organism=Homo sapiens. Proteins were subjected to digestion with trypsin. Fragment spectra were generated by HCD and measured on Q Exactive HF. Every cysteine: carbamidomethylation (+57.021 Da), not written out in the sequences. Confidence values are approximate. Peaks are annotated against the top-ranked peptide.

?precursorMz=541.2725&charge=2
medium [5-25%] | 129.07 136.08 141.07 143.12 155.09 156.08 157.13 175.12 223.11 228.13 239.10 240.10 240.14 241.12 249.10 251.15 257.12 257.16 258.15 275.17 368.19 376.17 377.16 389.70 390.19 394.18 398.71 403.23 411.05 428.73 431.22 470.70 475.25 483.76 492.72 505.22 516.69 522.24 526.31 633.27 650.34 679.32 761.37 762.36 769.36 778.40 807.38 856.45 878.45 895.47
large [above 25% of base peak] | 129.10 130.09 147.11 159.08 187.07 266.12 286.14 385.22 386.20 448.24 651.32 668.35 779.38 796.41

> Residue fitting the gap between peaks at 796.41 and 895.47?
The spacing comes out at 99.06. That corresponds to valine (V), residue mass 99.07.

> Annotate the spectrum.
147.11: y1 +K
275.17: y2 +Q
403.23: y3 +Q
668.35: y5 +QH
796.41: y6 +Q
398.71: y6++
895.47: y7 +V
448.24: y7++
483.76: y8++ +A
187.07: b2 +DA
286.14: b3 +V
679.32: b6 +QQH
807.38: b7 +Q
129.10: y1-H2O
130.09: y1-NH3
257.16: y2-H2O
385.22: y3-H2O
386.20: y3-NH3
651.32: y5-NH3
779.38: y6-NH3
390.19: y6-NH3++
878.45: y7-NH3
475.25: y8-NH3++
159.08: a2
258.15: a3
228.13: int. VQ
257.12: int. QQ
266.12: int. QH
394.18: int. QQH
522.24: int. QQHQ

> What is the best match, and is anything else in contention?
{"DAVQQHQQK": "secure"}

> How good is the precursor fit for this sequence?
The calculated m/z comes out at 541.2729, for an error of -0.7 ppm.

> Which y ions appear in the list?
y1, y2, y3, y5, y6, y7 and y8.

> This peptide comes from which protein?
ATPase family AAA domain-containing protein 3A (ATAD3A, Q9NVI7), residues 560 to 568.